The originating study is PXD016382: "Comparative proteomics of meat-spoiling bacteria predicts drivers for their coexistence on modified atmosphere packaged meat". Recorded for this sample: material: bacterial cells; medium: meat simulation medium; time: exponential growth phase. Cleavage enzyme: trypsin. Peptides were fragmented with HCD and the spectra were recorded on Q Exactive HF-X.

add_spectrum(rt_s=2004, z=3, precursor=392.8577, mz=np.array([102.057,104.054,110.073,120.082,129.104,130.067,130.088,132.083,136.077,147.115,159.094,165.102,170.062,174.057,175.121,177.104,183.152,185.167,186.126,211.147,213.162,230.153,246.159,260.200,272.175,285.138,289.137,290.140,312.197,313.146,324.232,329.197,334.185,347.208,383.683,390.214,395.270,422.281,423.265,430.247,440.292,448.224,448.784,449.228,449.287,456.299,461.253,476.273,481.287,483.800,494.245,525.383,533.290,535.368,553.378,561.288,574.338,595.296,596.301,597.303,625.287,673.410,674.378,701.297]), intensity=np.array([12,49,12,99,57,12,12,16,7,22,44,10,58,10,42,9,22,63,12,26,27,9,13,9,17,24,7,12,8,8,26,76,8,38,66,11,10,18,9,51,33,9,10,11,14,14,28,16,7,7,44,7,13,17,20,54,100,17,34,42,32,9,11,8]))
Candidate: FHTEEGFGPR
ID confidence: 99%
Elemental formula: C53H73N15O16
Monoisotopic mass: 1175.5360 Da
Intensity explained: 20%
Fragment matches: imm. E 102.057 | imm. H 110.073 | imm. F 120.082 | y3²⁺ 165.102 | y1 175.121 | y2 272.175 | b2 285.138 | y3 329.197 | y5 533.290 | b6 701.297
Apparently also in the isolation window: LVLATNR/2 at m/z 393.75, with b2 213.162 | y3 390.214 | y4 461.253 | y5 574.338 | y6 673.410